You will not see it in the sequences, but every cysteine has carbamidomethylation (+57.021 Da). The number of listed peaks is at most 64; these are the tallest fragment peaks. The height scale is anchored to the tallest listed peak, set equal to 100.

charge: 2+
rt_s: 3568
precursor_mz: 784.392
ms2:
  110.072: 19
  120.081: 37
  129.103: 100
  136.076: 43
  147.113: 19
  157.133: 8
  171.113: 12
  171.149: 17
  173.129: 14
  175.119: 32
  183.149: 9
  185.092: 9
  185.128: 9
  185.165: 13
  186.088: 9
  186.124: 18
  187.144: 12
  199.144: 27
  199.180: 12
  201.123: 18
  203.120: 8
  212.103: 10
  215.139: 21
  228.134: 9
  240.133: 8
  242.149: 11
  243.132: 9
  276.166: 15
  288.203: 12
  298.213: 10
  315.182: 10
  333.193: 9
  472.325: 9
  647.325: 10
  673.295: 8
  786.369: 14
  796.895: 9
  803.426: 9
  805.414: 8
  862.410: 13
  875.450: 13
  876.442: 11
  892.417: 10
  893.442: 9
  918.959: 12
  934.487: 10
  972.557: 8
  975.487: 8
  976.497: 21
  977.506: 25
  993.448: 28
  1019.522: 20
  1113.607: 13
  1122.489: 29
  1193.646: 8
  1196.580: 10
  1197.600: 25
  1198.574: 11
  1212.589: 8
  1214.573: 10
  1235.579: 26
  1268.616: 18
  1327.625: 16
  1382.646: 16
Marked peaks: F immonium 120.081, y(1) 175.119, b(2) 186.124, internal LLA 298.213, b(3)-H2O 315.182, b(3) 333.193, y(4) 472.325, y(7) 862.410, y(8) 993.448, y(9) 1122.489, y(10) 1235.579, y(11) 1382.646
Possible identities: {"GKFLEMCDDLLAR": 0.90}
PTMs: only the fixed ones | Molecular formula: C67H110N18O21S2 | Matched intensity: 23% | Measured neutral mass: 1566.769 Da | Order not shown by the fragments: G1-K2, C7-D9, L10-A12

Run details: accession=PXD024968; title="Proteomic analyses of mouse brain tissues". This one is from Mus musculus. Digestion: trypsin. Fragmentation by HCD; spectra measured on Q Exactive HF.